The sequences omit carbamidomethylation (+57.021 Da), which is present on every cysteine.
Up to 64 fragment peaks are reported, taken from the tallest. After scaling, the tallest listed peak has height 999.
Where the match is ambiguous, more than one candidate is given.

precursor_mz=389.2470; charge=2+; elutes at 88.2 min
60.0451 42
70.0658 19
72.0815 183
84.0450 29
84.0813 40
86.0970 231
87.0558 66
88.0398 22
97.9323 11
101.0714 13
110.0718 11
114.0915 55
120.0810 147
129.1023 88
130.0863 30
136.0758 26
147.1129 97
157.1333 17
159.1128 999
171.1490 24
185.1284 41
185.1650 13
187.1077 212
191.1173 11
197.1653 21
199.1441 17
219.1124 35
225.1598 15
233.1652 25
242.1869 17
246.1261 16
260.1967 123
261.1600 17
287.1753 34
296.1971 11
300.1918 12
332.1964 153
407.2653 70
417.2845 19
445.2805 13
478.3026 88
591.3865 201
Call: SVLAFLK
Conf.: high, 99%
Modified residues: none
Calculated mass: 776.4796 Da
Precursor mass error: -0.2 ppm
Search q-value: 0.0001
Source protein: Nocturnin (NEMVEDRAFT_v1g246401, A7SNM0)
Protein's organism: Nematostella vectensis
Order taken from the database: S1-V2
Peak annotations: {"y1 +K": 147.1129, "y2 +L": 260.1967, "y3 +F": 407.2653, "y4 +A": 478.3026, "y5 +L": 591.3865, "y5²⁺": 296.1971, "b2 +SV": 187.1077, "b3 +L": 300.1918, "y1-H2O": 129.1023, "y1-NH3": 130.0863, "y2-H2O": 242.1869, "a1": 60.0451, "a2": 159.1128, "internal-LA-CO": 157.1333, "internal-LA": 185.1284, "internal-AF-CO": 191.1173, "internal-AF": 219.1124, "internal-FL-CO": 233.1652, "internal-FL": 261.1600, "internal-LAF": 332.1964, "internal-LAFL": 445.2805, "imm. V": 72.0815, "imm. K-NH3": 84.0813, "imm. L/I": 86.0970, "imm. F": 120.0810}

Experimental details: Origin (species): Nematostella vectensis. Proteolysis was carried out with trypsin. MS/MS on Q Exactive, fragmentation by HCD.